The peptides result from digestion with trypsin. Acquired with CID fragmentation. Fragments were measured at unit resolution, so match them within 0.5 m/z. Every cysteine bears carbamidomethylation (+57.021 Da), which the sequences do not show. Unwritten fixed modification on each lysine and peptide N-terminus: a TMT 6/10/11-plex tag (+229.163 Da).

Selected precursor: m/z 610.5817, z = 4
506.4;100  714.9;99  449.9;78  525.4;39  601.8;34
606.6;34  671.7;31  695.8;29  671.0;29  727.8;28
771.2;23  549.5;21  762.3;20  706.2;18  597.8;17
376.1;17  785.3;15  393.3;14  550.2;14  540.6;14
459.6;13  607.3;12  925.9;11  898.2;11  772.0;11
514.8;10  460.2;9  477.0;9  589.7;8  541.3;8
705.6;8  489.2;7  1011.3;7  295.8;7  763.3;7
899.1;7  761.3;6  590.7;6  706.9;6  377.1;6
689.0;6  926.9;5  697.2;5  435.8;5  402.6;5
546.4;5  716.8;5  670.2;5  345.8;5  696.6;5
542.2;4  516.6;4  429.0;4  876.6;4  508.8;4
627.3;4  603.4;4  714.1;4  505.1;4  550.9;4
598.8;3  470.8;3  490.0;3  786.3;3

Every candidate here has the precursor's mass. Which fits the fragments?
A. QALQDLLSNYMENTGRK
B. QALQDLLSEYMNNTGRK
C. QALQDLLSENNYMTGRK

B. b and y ions matched in the spectrum: 16 for A, 19 for B and 17 for C.

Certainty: 0.99
Interpreted peaks:
  376.1 y1
  377.1 y1 isotope
  393.3 b5^2+
  429.0 b2
  449.9 b6^2+
  459.6 y6^2+
  477.0 y10^3+
  506.4 b7^2+
  514.8 y11^3+
  525.4 y7^2+
  540.6 b8-18^2+
  549.5 b8^2+
  597.8 y8-18^2+
  670.2 b4
  671.7 y9^2+
  695.8 b10^2+
  714.9 y10^2+
  761.3 b11^2+
  762.3 y11-18^2+
  771.2 y11^2+
  785.3 b5
  925.9 b14^2+
  1011.3 b7